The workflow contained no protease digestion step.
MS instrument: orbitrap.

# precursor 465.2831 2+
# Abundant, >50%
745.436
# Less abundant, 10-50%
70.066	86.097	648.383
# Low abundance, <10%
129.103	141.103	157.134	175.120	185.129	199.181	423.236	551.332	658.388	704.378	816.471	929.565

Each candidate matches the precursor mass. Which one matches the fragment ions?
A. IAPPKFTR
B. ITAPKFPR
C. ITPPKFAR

A
Number of matched b and y ions: 7 for A, 3 for B and 2 for C.

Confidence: 99%
Assignments: 70.066 (imm P) | 86.097 (imm L/I) | 157.134 (a2) | 175.120 (y1) | 185.129 (b2) | 423.236 (y3) | 551.332 (y4) | 648.383 (y5) | 745.436 (y6) | 816.471 (y7) | 929.565 (parent)